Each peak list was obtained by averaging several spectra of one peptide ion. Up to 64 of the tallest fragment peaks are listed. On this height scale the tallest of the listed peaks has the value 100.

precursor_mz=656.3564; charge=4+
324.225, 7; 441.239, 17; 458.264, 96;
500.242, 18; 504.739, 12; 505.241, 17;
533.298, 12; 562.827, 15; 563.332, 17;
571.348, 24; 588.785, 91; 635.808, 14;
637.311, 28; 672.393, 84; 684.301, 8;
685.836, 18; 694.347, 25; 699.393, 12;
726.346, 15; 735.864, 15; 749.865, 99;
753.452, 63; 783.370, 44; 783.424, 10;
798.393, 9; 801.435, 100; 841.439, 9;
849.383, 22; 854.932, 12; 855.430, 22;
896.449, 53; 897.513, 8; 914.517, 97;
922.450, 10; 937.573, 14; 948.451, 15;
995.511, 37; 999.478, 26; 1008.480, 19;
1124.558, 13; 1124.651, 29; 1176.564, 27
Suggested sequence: LDVAFTHHSPAPPQPLLETLPSVR, 0.90
Mods: none; Formula: C120H188N32O34; Theoretical neutral mass: 2621.3966 Da; Bond coverage: 11 of 23; Stretches of unproven order: L1-S9, P10-A11, P21-R24
Assigned peaks: 324.225 int PLL; 441.239 y4-NH3; 458.264 y4; 500.242 b14 3+; 504.739 b9 2+; 533.298 int PPQPL; 562.827 y10 2+; 563.332 y10 2+ 13C; 571.348 y5; 588.785 b11 2+; 637.311 b12 2+; 672.393 y6; 685.836 b13 2+; 749.865 b14 2+; 783.424 y7-H2O; 798.393 b15 2+; 801.435 y7; 854.932 b16 2+; 855.430 b16 2+ 13C; 914.517 y8; 1008.480 b9; 1124.651 y10; 1176.564 b11

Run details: Sample from Zea mays. Fragmentation used: CID.